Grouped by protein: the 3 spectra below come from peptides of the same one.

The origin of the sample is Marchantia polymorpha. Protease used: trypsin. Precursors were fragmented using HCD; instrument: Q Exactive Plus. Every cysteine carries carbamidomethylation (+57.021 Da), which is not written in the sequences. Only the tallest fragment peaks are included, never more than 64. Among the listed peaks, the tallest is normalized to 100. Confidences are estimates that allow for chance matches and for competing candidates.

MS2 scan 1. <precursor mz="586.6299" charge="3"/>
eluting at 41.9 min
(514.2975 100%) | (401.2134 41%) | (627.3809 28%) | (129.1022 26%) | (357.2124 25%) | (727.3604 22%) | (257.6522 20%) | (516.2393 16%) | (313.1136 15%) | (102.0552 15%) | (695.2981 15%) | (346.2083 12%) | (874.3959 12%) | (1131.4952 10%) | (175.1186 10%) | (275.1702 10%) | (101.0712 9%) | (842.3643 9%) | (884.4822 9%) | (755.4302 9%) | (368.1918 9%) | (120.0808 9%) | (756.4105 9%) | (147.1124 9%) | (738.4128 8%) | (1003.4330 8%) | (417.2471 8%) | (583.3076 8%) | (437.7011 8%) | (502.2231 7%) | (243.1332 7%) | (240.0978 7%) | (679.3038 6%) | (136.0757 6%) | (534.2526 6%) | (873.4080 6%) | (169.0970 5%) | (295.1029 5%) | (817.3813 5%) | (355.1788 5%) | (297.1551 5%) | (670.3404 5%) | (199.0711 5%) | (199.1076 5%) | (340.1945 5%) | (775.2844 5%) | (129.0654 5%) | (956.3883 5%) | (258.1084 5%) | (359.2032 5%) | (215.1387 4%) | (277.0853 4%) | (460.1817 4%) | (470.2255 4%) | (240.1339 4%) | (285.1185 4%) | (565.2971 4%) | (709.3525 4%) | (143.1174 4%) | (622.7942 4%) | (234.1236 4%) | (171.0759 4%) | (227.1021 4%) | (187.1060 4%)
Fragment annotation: imm(Q) = 101.0712, imm(E) = 102.0552, internal-AG = 129.0654, y1-H2O = 129.1022, y1 = 147.1124, internal-PA = 169.0970, internal-PE-CO = 199.1076, internal-PE = 227.1021, internal-EQ-H2O = 240.0978, internal-PAA = 240.1339, y6++ = 257.6522, internal-EQ = 258.1084, y3 = 275.1702, internal-M[+15.9949]E = 277.0853, internal-PAAG = 297.1551, y4 = 346.2083, b7-H2O++ = 355.1788, b3 = 357.2124, internal-PAAGA = 368.1918, y5 = 417.2471, b8++ = 437.7011, b9++ = 502.2231, y6 = 514.2975, b5-H2O = 565.2971, b5 = 583.3076, b11++ = 622.7942, y7 = 627.3809, b6 = 670.3404, b7-H2O = 709.3525, b7 = 727.3604, y8-NH3 = 738.4128, b8 = 874.3959, y9 = 884.4822, b9 = 1003.4330, b10 = 1131.4952
Rank 1: KIDPESGM[+15.9949]EQLPAAGAK - 99%

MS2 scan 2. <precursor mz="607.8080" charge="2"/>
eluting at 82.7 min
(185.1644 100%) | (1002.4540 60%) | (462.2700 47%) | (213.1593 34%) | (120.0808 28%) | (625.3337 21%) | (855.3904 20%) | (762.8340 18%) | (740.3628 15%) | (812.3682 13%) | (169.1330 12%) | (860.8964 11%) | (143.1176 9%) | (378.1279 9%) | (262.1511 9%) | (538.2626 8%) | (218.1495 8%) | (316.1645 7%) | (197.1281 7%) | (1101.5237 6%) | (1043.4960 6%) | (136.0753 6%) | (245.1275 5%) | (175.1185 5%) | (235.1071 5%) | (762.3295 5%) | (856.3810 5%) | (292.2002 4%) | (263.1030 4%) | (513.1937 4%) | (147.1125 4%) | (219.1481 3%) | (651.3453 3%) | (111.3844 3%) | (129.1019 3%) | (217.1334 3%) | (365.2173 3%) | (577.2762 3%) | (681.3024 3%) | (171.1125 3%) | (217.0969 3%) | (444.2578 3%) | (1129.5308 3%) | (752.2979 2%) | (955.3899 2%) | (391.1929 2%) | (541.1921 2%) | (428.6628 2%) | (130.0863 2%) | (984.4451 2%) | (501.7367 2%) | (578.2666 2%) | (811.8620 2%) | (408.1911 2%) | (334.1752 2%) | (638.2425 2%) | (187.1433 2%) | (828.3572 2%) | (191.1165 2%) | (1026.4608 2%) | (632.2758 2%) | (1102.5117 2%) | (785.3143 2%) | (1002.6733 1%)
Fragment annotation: imm(F) = 120.0808, y1-H2O = 129.1019, y1-NH3 = 130.0863, imm(Y) = 136.0753, y1 = 147.1125, a2 = 185.1644, b2 = 213.1593, internal-PF-CO = 217.1334, y2 = 218.1495, internal-FD-CO = 235.1071, internal-PF = 245.1275, internal-FD = 263.1030, internal-PFA = 316.1645, y3 = 365.2173, internal-FDD = 378.1279, internal-YPF = 408.1911, y4-H2O = 444.2578, y4 = 462.2700, internal-FDDY = 541.1921, y5 = 625.3337, y6 = 740.3628, y7 = 855.3904, y8-H2O = 984.4451, y8 = 1002.4540, y9 = 1101.5237
Rank 1: LVFDDYPFAK - 99%

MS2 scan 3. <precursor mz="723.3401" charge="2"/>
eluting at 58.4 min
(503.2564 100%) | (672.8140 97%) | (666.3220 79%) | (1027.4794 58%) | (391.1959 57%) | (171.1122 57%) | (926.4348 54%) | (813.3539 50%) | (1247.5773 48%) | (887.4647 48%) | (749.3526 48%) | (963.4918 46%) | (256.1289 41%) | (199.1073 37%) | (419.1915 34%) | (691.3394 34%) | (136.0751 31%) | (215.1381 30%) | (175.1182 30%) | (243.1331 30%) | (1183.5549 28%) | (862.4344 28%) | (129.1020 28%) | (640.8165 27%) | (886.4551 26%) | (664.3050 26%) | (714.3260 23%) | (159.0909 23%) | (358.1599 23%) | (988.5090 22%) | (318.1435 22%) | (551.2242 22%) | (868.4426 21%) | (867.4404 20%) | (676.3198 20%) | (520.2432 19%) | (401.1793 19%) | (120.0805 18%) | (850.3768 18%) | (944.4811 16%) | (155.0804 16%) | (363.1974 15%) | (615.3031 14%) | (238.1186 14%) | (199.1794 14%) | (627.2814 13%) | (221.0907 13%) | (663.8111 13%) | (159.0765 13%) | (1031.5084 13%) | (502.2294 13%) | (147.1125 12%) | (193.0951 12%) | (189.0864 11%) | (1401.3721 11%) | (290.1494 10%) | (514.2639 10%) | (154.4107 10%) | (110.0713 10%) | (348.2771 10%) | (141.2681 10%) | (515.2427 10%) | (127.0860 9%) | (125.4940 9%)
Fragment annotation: internal-PG-CO = 127.0860, imm(Y) = 136.0751, internal-PG = 155.0804, a2 = 171.1122, y1 = 175.1182, internal-GY-CO = 193.0951, b2 = 199.1073, internal-TL = 215.1381, internal-GY = 221.0907, b3-H2O = 238.1186, b3 = 256.1289, internal-PGY = 318.1435, a4 = 391.1959, b4-H2O = 401.1793, b4 = 419.1915, b5-H2O = 502.2294, y5 = 503.2564, b5 = 520.2432, y12-CH4SO++ = 640.8165, y12-H2O++ = 663.8111, y12-NH3++ = 664.3050, y6 = 666.3220, y12++ = 672.8140, p-CH4SO++ = 691.3394, p-H2O++ = 714.3260, y7-CH4SO = 749.3526, y7 = 813.3539, y8-CH4SO = 862.4344, y8 = 926.4348, y9-CH4SO = 963.4918, y9 = 1027.4794, y11 = 1247.5773
Rank 1: TPGYTLM[+15.9949]YPSSGR - 99%

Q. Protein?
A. Lipoxygenase (AXG93_4776s1140, A0A176VTJ9).

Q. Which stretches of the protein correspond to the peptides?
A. KIDPESGMEQLPAAGAK (315-331), LVFDDYPFAK (720-729), TPGYTLMYPSSGR (930-942).

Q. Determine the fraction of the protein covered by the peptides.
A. The sequence coverage is 40 of 955 residues, equal to 4%.